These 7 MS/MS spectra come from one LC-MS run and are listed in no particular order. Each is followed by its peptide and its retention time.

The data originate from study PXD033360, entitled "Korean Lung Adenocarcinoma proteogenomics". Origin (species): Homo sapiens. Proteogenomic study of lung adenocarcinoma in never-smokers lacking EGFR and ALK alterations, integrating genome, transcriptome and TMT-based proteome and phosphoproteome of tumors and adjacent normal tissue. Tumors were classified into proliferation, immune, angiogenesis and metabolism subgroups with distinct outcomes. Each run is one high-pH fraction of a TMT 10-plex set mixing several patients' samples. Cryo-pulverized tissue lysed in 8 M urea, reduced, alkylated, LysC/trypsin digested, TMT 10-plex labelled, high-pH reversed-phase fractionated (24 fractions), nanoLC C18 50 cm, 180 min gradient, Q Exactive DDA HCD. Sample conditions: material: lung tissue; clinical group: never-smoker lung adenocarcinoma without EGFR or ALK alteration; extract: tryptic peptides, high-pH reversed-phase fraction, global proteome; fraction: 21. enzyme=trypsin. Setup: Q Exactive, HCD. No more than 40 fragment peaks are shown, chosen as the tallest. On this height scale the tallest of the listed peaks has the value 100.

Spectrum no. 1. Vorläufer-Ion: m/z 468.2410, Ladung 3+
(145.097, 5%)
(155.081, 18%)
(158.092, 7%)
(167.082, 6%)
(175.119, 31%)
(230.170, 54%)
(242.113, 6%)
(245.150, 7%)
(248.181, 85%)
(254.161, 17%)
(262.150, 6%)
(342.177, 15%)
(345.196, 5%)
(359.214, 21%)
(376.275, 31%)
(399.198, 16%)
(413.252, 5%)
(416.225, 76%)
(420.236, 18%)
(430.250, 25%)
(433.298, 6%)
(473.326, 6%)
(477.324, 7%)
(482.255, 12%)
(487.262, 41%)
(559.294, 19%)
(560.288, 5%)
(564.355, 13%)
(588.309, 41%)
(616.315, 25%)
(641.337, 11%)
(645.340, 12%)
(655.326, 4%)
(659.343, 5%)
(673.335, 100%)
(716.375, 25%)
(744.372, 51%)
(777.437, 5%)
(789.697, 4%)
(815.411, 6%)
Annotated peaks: {"y1+": 175.119, "y2+": 262.150, "y4+": 416.225, "y5+": 487.262, "y6+": 588.309, "y7+": 659.343, "b1+": 359.214, "b2+": 430.250, "b3+": 559.294, "b4+": 616.315, "b5+": 673.335, "b6+": 744.372, "b7+": 815.411, "y1-NH3+": 158.092, "y3-NH3+": 342.177, "y4-NH3+": 399.198, "y7-H2O+": 641.337, "b5-H2O+": 655.326, "a5+": 645.340, "a6+": 716.375, "int(GP)": 155.081, "int(GPS)": 242.113, "whole tag": 230.170}
Proposed sequence: [+229.1629]-EAEGGAATAGPSR (prob. 99%)
RT (min): 76.1

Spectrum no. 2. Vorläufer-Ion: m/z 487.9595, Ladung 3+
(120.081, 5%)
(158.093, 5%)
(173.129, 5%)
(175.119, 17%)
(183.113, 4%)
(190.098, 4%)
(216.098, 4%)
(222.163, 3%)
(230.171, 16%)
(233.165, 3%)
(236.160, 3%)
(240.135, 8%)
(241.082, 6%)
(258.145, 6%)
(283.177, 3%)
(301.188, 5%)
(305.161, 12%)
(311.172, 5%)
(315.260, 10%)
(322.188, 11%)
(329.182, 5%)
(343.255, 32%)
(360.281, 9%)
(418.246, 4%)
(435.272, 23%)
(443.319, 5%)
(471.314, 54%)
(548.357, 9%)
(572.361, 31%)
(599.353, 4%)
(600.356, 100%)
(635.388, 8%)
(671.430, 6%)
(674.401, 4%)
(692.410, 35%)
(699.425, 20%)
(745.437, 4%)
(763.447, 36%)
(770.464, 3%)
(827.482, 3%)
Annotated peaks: {"y1+": 175.119, "y2+": 322.188, "y3+": 435.272, "y4+": 548.357, "y5+": 635.388, "y6+": 692.410, "y7+": 763.447, "b1+": 343.255, "b2+": 471.314, "b3+": 600.356, "b4+": 699.425, "b5+": 770.464, "b6+": 827.482, "y1-NH3+": 158.093, "y2-NH3+": 305.161, "y3-NH3+": 418.246, "y6-H2O+": 674.401, "y7-H2O+": 745.437, "a1+": 315.260, "a2+": 443.319, "a3+": 572.361, "a4+": 671.430, "int(AGS)": 216.098, "int(GSL-H2O)": 240.135, "int(GSL)": 258.145, "int(AGSL)": 329.182, "imm(F)": 120.081, "whole tag": 230.171}
Proposed sequence: [+229.1629]-IQEVAGSLIFR (prob. 99%)
RT (min): 164.9

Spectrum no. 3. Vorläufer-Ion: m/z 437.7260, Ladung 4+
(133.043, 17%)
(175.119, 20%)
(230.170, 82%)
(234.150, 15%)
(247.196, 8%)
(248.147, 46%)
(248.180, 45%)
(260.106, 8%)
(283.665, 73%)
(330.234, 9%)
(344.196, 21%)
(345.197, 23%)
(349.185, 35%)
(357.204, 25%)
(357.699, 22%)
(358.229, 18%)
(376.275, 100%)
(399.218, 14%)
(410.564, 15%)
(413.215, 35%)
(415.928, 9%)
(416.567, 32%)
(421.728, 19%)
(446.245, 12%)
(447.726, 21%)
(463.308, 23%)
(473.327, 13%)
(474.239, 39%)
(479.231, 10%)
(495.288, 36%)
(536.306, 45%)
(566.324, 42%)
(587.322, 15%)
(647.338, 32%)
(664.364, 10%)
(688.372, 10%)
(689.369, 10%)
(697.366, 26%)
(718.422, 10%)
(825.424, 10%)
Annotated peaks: {"y1+": 376.275, "y2+": 536.306, "y3+": 664.364, "b1+": 358.229, "b2+": 495.288, "b2++": 248.147, "b3+": 566.324, "b3++": 283.665, "b4+": 697.366, "b4++": 349.185, "b5+": 825.424, "b5++": 413.215, "y3-NH3+": 647.338, "a1+": 330.234, "int(MQ)": 260.106, "imm(C(cam))": 133.043, "whole tag": 230.170}
Proposed sequence: [+229.1629]-QHAMQC[+57.0215]VQC[+57.0215]K[+229.1629] (prob. 99%)
RT (min): 85.5

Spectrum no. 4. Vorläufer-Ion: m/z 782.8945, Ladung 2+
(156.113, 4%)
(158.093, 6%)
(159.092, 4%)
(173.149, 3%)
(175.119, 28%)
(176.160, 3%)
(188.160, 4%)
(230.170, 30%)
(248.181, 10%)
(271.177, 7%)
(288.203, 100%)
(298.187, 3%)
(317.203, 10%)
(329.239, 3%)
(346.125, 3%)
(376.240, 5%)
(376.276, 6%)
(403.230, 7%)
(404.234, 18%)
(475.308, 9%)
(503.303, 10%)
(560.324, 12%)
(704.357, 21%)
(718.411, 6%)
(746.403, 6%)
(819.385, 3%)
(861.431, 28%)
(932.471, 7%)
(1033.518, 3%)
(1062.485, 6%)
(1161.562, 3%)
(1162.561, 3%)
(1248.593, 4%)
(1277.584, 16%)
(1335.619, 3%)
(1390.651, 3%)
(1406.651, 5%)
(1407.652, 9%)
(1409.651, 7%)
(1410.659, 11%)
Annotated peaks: {"y1+": 175.119, "y2+": 288.203, "y3+": 403.230, "y6+": 704.357, "y7+": 819.385, "y9+": 1062.485, "y10+": 1161.562, "y11+": 1248.593, "b1+": 317.203, "b2+": 404.234, "b3+": 503.303, "b4+": 560.324, "b5+": 746.403, "b6+": 861.431, "b7+": 932.471, "b8+": 1033.518, "b9+": 1162.561, "b10+": 1277.584, "y1-NH3+": 158.093, "y2-NH3+": 271.177, "a2+": 376.240, "a3+": 475.308, "a5+": 718.411, "int(TED)": 346.125, "imm(W)": 159.092, "whole tag": 230.170}
Proposed sequence: [+229.1629]-SSVGWDATEDLR (prob. 99%)
RT (min): 138.3

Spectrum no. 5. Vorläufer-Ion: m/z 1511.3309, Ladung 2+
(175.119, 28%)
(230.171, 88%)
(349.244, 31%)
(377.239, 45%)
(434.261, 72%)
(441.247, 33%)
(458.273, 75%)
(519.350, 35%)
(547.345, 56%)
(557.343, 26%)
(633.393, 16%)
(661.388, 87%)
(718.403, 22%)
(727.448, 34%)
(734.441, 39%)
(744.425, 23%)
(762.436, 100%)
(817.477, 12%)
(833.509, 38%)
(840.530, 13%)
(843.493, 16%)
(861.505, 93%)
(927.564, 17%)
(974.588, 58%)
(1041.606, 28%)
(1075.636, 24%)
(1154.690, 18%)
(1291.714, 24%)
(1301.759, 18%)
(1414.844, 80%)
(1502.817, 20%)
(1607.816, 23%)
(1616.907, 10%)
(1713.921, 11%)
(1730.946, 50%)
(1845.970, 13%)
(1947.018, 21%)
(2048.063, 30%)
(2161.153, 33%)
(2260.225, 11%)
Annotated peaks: {"y1+": 175.119, "y4+": 458.273, "y5+": 557.343, "y7+": 727.448, "y8+": 840.530, "y9+": 927.564, "y10+": 1041.606, "y11+": 1154.690, "y12+": 1301.759, "y13+": 1414.844, "y15+": 1616.907, "y16+": 1730.946, "y17+": 1845.970, "y18+": 1947.018, "y19+": 2048.063, "y20+": 2161.153, "y21+": 2260.225, "b1+": 377.239, "b2+": 434.261, "b3+": 547.345, "b4+": 661.388, "b5+": 762.436, "b6+": 861.505, "b7+": 974.588, "b8+": 1075.636, "b10+": 1291.714, "b13+": 1607.816, "y4-NH3+": 441.247, "y16-NH3+": 1713.921, "b5-H2O+": 744.425, "b6-H2O+": 843.493, "a1+": 349.244, "a3+": 519.350, "a4+": 633.393, "a5+": 734.441, "a6+": 833.509, "precursor-NH3++": 1502.817, "whole tag": 230.171}
Proposed sequence: [+229.1629]-FGLNTVLTTDNSDLFINSIGIVPSVR (prob. 99%)
RT (min): 180.6

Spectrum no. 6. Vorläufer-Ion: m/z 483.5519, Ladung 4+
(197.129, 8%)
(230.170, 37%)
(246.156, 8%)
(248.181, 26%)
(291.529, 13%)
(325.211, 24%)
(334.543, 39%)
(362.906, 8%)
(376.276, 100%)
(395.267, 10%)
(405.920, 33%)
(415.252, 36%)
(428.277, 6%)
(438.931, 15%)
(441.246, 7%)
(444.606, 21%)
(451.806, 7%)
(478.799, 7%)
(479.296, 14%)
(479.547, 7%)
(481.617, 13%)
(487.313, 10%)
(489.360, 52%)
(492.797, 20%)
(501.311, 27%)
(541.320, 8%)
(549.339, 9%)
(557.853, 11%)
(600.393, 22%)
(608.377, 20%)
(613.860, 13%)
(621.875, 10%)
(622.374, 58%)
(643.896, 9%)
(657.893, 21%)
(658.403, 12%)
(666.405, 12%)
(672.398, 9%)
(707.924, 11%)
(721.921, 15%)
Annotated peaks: {"y1+": 376.276, "y2+": 489.360, "b3+++": 291.529, "b4++": 501.311, "b4+++": 334.543, "b5++": 557.853, "b6++": 622.374, "b6+++": 415.252, "b7++": 657.893, "b7+++": 438.931, "b8++": 721.921, "b8+++": 481.617, "y3-NH3+": 600.393, "b3-NH3++": 428.277, "b4-NH3++": 492.797, "b5-NH3++": 549.339, "b6-NH3++": 613.860, "precursor-NH3++++": 479.296, "whole tag": 230.170, "precursor-NH3++++ iso1": 479.547}
Proposed sequence: [+229.1629]-RK[+229.1629]EEIEAQIK[+229.1629] (prob. 99%)
RT (min): 103.4

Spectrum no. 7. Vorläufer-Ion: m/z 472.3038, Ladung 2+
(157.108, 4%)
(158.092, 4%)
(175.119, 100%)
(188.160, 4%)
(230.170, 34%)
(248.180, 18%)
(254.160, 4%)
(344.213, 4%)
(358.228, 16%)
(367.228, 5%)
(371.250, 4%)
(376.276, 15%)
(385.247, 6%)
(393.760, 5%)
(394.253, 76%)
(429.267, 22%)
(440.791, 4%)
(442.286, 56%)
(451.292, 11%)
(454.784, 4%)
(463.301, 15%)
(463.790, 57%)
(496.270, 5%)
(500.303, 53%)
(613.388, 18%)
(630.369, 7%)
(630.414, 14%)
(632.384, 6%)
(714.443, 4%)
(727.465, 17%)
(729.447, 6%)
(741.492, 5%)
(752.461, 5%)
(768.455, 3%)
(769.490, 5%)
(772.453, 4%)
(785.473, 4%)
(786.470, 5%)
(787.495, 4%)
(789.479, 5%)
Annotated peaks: {"y1+": 175.119, "b2+": 358.228, "b3+": 429.267, "b4+": 500.303, "b5+": 613.388, "b6+": 769.490, "b6++": 385.247, "y1-H2O+": 157.108, "y1-NH3+": 158.092, "b6-NH3+": 752.461, "a6+": 741.492, "precursor-H2O++": 463.301, "precursor-NH3++": 463.790, "whole tag": 230.170}
Proposed sequence: [+229.1629]-GAAALRR (prob. 90%)
RT (min): 67.2